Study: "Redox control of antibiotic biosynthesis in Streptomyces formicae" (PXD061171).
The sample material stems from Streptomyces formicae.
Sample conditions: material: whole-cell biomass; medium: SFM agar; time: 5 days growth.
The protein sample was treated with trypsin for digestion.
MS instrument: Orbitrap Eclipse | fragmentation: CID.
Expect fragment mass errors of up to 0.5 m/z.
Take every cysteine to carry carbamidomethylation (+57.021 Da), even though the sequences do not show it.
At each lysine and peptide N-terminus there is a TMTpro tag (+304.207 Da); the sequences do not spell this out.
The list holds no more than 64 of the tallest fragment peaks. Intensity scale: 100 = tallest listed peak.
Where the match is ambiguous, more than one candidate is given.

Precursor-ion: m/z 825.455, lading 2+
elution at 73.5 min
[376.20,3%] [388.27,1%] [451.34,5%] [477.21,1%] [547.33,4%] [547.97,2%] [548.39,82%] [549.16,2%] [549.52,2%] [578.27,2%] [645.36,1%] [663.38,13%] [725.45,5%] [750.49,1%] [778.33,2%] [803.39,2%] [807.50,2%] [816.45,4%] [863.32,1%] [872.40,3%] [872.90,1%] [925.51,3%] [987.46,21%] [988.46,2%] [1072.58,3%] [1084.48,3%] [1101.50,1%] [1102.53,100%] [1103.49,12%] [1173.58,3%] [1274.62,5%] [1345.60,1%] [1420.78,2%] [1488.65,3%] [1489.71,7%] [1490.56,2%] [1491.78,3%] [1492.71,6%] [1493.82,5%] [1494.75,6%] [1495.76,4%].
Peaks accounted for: 376.20 b1, 451.34 y1, 548.39 y2, 645.36 y3-H2O, 663.38 y3, 725.45 b4, 816.45 p-H2O²⁺, 872.40 b5, 925.51 y5, 987.46 b6, 988.46 b6 M+1, 1072.58 y6, 1084.48 b7-H2O, 1102.53 b7, 1103.49 b7 M+1, 1173.58 y7, 1274.62 y8
Best hit: ATTFFDDPK (confidence 0.99)
Calculated mass: 1648.8958 Da; Share of listed intensity explained: 81%; Cleavages seen: 8 of 8; From protein: Pyridoxal 5'-phosphate synthase subunit PdxS (pdxS, A0A291Q494); Location: 264-272; Protein's organism: Streptomyces formicae; Precursor neutral mass: 1648.895 Da; Stretches of unproven order: none